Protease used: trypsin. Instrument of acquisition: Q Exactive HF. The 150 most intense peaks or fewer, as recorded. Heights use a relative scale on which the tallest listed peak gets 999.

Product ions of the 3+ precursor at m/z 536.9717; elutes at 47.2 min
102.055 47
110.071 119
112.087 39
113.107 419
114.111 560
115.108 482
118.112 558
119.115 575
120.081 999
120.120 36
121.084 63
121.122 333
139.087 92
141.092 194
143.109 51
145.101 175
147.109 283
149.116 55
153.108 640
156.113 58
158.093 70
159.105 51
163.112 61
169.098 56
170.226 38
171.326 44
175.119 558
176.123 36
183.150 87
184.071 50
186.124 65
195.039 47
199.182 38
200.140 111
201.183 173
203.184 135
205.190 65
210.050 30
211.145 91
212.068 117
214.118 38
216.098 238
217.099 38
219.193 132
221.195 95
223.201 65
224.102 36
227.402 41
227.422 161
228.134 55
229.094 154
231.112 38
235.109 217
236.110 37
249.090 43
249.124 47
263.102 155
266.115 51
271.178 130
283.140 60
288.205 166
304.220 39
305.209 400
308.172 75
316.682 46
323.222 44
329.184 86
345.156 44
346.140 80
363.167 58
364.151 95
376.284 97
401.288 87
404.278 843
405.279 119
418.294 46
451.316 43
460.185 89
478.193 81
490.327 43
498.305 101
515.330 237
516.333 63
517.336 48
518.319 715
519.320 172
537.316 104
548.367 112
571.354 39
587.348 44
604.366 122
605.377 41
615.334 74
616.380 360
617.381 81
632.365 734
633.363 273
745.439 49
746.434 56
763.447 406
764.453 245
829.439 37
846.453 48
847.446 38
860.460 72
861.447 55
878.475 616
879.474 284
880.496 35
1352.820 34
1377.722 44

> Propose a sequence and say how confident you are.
{"(+304.21)-VNNVDFTNIIR": "99%"}

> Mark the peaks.
112.087 is imm. R-NH3, 113.107 is reporter ion, 114.111 is reporter ion, 115.108 is reporter ion, 118.112 is reporter ion, 119.115 is reporter ion, 120.120 is reporter ion, 121.122 is reporter ion, 158.093 is y1-NH3, 175.119 is y1, 176.123 is y1 isotope, 186.124 is internal NV-CO, 200.140 is internal NI-CO, 214.118 is internal NV, 216.098 is internal TN, 217.099 is internal TN isotope, 228.134 is internal NI, 229.094 is internal NN, 231.112 is internal FT-H2O, 235.109 is internal DF-CO, 249.124 is internal FT, 263.102 is internal DF, 271.178 is y2-NH3, 288.205 is y2, 329.184 is internal TNI, 345.156 is internal FTN-H2O, 346.140 is internal DFT-H2O, 363.167 is internal FTN, 364.151 is internal DFT, 376.284 is a1, 401.288 is y3, 404.278 is b1, 405.279 is b1 isotope, 478.193 is internal DFTN, 490.327 is a2, 498.305 is y4-NH3, 515.330 is y4, 516.333 is y4 isotope, 518.319 is b2, 519.320 is b2 isotope, 604.366 is a3, 615.334 is b3-NH3, 616.380 is y5, 617.381 is y5 isotope, 632.365 is b3, 633.363 is b3 isotope, 745.439 is y6-H2O, 746.434 is y6-NH3, 763.447 is y6, 764.453 is y6 isotope, 829.439 is b5-NH3, 846.453 is b5, 860.460 is y7-H2O, 861.447 is y7-NH3, 878.475 is y7, 879.474 is y7 isotope

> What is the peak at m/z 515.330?
m/z 515.330 is assigned as y4, that is, the last 4 residues (NIIR), charge 1+.